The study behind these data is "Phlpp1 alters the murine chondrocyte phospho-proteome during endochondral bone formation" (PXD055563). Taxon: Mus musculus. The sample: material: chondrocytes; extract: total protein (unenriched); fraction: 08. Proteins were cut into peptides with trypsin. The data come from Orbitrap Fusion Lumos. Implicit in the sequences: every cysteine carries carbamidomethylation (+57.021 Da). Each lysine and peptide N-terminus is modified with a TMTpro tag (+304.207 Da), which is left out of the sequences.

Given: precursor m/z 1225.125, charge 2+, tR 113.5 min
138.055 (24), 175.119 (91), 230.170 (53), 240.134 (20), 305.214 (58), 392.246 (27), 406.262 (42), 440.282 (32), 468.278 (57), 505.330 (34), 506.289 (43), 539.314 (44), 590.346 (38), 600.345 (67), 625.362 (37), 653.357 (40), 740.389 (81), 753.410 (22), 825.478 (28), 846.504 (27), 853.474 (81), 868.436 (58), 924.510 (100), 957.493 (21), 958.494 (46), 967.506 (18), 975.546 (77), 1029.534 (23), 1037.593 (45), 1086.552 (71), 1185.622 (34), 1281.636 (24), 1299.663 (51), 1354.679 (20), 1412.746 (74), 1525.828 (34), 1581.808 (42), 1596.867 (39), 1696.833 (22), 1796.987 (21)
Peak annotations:
y1+ 175.119
intact tag 305.214
a1+ 440.282
b1+ 468.278
b2+ 539.314
b4+ 753.410
y8+ 846.504
b5+ 868.436
b6+ 967.506
y9+ 975.546
y12+ 1354.679
y14+ 1581.808
y15+ 1696.833
Best candidate: YAVDDVQYTDEIASVLTSR
How sure: 0.99
PTMs: only the fixed ones; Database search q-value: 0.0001; Source protein: Xaa-Pro dipeptidase (Pepd, Q11136); Taxon: Mus musculus; Neutral mass: 2448.235 Da; Order taken from the database: V3-D4, Y8-D10, I12-S18